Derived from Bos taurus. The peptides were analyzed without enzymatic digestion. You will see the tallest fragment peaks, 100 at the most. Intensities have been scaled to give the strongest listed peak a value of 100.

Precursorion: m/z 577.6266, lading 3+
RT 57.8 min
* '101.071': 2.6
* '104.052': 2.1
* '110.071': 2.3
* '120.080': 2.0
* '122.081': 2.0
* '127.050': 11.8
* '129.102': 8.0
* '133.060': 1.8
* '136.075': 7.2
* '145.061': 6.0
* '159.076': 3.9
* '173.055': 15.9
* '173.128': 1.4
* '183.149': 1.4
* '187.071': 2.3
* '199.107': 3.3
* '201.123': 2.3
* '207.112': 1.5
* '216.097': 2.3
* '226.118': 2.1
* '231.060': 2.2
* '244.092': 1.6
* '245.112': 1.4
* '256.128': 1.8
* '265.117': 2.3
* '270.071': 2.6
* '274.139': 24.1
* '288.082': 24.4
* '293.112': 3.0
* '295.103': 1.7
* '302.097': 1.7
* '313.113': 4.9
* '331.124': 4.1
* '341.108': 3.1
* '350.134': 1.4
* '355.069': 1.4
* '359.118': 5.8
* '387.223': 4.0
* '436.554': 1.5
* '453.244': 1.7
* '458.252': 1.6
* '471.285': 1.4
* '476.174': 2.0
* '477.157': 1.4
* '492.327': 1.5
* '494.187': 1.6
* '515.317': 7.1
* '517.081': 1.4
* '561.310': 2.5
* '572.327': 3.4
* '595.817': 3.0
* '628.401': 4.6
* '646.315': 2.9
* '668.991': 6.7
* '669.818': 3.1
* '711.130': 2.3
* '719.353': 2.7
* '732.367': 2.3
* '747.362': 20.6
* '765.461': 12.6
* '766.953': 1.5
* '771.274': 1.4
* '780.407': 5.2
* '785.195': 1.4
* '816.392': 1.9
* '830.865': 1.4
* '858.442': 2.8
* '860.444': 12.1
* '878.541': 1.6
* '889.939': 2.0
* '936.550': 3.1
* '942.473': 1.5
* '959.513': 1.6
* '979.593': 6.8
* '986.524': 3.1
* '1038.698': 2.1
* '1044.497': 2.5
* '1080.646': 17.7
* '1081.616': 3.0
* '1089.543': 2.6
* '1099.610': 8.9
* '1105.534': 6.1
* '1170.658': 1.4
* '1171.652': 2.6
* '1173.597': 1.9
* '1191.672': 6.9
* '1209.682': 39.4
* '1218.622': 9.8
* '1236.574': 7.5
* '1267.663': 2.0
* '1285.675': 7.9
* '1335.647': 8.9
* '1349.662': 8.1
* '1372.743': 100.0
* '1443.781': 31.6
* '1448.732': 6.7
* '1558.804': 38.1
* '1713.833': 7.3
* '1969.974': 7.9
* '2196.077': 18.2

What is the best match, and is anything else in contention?
GDDAYETTLHIKLPTG
Match probability: 99%

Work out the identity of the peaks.
110.071 (H immonium); 136.075 (Y immonium); 145.061 (a2); 159.076 (y2-H2O); 173.055 (b2); 187.071 (internal DA); 199.107 (internal PT); 231.060 (internal DD); 256.128 (y3-H2O); 265.117 (internal YE-CO); 270.071 (b3-H2O); 274.139 (y3); 288.082 (b3); 293.112 (internal YE); 302.097 (internal DDA); 331.124 (a4); 341.108 (b4-H2O); 350.134 (internal DAY); 359.118 (b4); 387.223 (y4); 453.244 (internal TTLH); 492.327 (internal LHIK); 515.317 (y5); 628.401 (y6); 765.461 (y7); 878.541 (y8); 979.593 (y9); 1080.646 (y10); 1191.672 (y11-H2O); 1209.682 (y11); 1372.743 (y12); 1443.781 (y13); 1558.804 (y14)
Looks chimeric with: LPQSYLIHEHMVITDRIEN, charge 4, m/z 577.80; its peaks: 133.060 (y1); 646.315 (y5); 747.362 (y6); 860.444 (y7); 959.513 (y8); 1218.622 (b10); 1349.662 (b11); 1448.732 (b12); 1969.974 (y16)